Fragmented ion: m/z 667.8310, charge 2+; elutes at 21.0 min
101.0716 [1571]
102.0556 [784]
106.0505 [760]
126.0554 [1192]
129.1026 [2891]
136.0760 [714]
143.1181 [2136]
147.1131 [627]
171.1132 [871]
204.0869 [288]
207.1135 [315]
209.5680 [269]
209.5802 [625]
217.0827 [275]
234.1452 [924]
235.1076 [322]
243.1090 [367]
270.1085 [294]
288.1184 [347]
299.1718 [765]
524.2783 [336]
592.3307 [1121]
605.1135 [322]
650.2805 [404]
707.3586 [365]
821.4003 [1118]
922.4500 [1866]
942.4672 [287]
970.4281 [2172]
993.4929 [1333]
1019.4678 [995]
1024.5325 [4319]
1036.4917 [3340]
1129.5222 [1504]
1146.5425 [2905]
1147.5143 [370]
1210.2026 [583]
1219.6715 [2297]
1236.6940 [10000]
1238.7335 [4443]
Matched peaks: y1+ +K = 147.11, y2+ +S = 234.15, y6+ = 592.33, y7+ +D = 707.36, y8+ +N = 821.40, y9+ +T = 922.45, y10+ +N = 1036.49, b2+ +AV = 171.11, b3+ +Q = 299.17, y1-H2O+ = 129.10, y10-NH3+ = 1019.47, y11-H2O+ = 1146.54, y11-NH3+ = 1147.51, b10-H2O+ = 970.43, a2+ = 143.12, Imm-Q = 101.07
Proposed sequence: AVQNTNDSSALSK
Certainty: confident
Mods: none
Elemental formula: C53H91N17O23
Monoisotopic mass: 1333.6474 Da
Error: +0.1 ppm
Cleavages seen: 8 of 12
Protein: tRNA wybutosine-synthesizing protein 4 (LCMT2, O60294)
Taxon: Homo sapiens

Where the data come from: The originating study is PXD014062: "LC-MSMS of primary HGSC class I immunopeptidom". The origin of the sample is Homo sapiens. The sample: material: ovarian tumor tissue; clinical group: high-grade serous ovarian carcinoma; extract: MHC class I immunoprecipitated peptides (W6/32). The peptides went into the measurement without being digested by a protease. What were the spectra measured on? Q Exactive HF.